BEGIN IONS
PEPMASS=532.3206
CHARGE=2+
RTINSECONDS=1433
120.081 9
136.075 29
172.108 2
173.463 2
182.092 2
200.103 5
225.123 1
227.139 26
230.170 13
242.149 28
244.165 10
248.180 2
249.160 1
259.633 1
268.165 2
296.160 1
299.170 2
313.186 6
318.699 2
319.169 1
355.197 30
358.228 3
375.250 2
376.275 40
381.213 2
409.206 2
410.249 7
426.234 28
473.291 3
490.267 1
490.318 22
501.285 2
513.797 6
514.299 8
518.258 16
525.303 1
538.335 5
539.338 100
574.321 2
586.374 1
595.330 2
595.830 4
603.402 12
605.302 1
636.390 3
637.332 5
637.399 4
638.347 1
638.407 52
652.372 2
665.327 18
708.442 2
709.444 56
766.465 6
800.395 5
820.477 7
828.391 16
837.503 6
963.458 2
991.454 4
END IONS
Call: [Acetyl]-ALQAVYK[TMT6plex] (0.99)
Modifications: acetylation on the N-terminus and a TMT 6/10/11-plex tag on K7
Molecular formula: C47[13C]4H83N10[15N]O13
Calculated monoisotopic mass: 1062.6276 Da
Precursor mass error: -0.9 ppm
Matched intensity: 68%
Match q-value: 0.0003
Source protein: Uncharacterized protein (CTHT_0054070, G0SBM1)
Protein positions: 2-8
Protein's organism: Chaetomium thermophilum
Precursor neutral mass: 1062.627 Da
Order not shown by the fragments: A1-L2
Assignments:
m/z 376.275: y1
m/z 539.338: y2
m/z 638.407: y3
m/z 709.444: y4
m/z 837.503: y5
m/z 227.139: b2
m/z 355.197: b3
m/z 426.234: b4
m/z 525.303: b5
m/z 820.477: y5-NH3
m/z 409.206: b4-NH3
m/z 172.108: internal QA-CO
m/z 200.103: internal QA
m/z 242.149: internal LQ
m/z 299.170: internal QAV
m/z 313.186: internal LQA
m/z 136.075: immonium Y
m/z 230.170: cleaved tag

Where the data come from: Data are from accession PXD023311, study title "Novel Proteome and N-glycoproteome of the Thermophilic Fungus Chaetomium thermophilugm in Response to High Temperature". Sample: Thermochaetoides thermophila. Experimental condition: strain: CGMCC 3.17990; material: mycelium; medium: CCM medium; time: 3 days growth; temperature: 30, 50 and 55 °C mixed in one TMT set; fraction: 6. Peptides were produced with trypsin as the protease. Note that the data were acquired on Q Exactive Plus with HCD fragmentation.